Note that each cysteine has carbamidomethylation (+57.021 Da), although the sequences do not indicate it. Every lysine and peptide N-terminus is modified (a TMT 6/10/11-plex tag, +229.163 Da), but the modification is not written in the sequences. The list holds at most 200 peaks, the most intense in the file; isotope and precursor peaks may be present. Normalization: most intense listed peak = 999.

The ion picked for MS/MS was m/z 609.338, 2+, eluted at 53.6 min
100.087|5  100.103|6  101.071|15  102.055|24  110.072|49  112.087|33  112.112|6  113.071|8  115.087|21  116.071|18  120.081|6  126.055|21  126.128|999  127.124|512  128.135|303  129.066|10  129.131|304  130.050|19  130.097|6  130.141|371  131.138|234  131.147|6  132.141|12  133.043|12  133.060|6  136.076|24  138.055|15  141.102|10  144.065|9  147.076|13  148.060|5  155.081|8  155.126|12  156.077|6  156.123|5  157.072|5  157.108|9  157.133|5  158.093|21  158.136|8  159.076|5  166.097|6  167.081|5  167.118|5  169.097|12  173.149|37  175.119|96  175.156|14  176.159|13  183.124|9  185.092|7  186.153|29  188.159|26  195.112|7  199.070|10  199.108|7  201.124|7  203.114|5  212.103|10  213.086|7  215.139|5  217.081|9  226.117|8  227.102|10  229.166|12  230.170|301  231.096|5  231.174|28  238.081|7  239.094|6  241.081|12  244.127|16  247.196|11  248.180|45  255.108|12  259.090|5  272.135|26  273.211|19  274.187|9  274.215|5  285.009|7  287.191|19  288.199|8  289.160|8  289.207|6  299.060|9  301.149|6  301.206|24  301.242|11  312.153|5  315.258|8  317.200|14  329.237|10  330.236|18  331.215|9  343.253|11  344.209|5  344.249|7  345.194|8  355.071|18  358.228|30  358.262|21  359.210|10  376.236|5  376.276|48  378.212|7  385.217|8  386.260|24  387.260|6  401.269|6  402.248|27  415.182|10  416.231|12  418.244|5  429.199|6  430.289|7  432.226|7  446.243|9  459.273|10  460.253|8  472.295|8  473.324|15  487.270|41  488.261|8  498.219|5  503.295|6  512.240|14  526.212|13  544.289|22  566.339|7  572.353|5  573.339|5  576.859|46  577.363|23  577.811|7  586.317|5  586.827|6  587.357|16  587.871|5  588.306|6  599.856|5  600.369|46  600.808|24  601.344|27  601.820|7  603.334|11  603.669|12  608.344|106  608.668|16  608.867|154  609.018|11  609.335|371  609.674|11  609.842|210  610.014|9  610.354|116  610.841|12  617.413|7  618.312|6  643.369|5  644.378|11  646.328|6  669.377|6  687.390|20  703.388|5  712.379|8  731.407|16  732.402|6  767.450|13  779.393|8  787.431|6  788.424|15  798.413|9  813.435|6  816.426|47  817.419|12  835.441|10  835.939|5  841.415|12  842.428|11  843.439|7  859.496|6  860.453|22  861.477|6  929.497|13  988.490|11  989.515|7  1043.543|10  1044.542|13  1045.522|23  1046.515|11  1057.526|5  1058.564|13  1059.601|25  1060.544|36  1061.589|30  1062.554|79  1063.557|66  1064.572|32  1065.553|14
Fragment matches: 101.071 (Imm-Q), 102.055 (Imm-E), 112.087 (Imm-R-NH3), 126.128 (tag reporter), 127.124 (tag reporter), 128.135 (tag reporter), 129.131 (tag reporter), 130.141 (tag reporter), 131.138 (tag reporter), 131.147 (tag reporter), 132.141 (tag reporter isotope), 157.108 (y1-H2O), 158.093 (y1-NH3), 175.119 (y1), 230.170 (cleaved tag), 231.174 (cleaved tag isotope), 272.135 (y2-NH3), 289.160 (y2), 301.149 (y5-NH3++), 330.236 (a1), 358.228 (b1), 385.217 (y3-NH3), 402.248 (y3), 459.273 (a2), 487.270 (b2), 572.353 (a3), 609.335 (precursor++), 609.842 (precursor++ isotope), 618.312 (y5), 669.377 (b4-H2O), 687.390 (b4), 731.407 (y6), 798.413 (b5-H2O), 816.426 (b5), 842.428 (y7-H2O), 843.439 (y7-H2O isotope), 860.453 (y7), 929.497 (b6), 1043.543 (b7)
Possible identities:
1. QEISEINR	98%
Modified residues: only the fixed ones | Formula: C48[13C]4H89N14[15N]O18 | Theoretical neutral mass: 1216.6615 Da | Explained intensity: 64% | Backbone bonds with an ion: 7 of 7 | Protein match: IF rod domain-containing protein (F7D281) | Location: 400-407 | Order taken from the database: none

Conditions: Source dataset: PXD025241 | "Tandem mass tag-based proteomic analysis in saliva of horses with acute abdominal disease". The material is from Equus caballus. Conditions of this sample: material: saliva; mixed conditions: acute abdominal disease and healthy horses with pooled internal standard. Enzyme used for proteolysis: trypsin. Acquisition was done on Q Exactive Plus.